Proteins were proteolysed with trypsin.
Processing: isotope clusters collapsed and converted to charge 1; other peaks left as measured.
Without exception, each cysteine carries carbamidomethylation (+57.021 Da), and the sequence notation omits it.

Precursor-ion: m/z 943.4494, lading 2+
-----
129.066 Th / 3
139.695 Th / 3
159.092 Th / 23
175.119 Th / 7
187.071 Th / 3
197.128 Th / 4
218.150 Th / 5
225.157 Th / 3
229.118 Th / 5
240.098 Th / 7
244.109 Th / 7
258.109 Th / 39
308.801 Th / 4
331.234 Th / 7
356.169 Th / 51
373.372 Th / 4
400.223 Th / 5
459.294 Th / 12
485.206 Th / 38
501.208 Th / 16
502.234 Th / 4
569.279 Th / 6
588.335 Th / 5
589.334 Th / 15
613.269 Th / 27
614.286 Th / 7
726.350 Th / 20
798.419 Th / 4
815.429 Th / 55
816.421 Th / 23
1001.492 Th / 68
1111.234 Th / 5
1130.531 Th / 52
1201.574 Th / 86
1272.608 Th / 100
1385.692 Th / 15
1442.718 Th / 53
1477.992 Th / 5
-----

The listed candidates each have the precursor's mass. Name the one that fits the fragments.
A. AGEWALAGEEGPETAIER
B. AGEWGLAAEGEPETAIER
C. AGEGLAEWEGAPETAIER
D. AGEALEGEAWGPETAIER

Choice B, AGEWGLAAEGEPETAIER. Count the b and y ions that match: 8 for A, 13 for B, 5 for C and 5 for D.

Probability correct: 99%
Annotation: 175.119 y1 | 589.334 y5 | 815.429 y7 | 1001.492 y9 | 1130.531 y10 | 1201.574 y11 | 1272.608 y12 | 1385.692 y13 | 1442.718 y14 | 129.066 b2 | 258.109 b3 | 501.208 b5 | 614.286 b6 | 400.223 y3-NH3 | 240.098 b3-H2O | 187.071 int(GE) | 244.109 int(WG) | 159.092 imm. W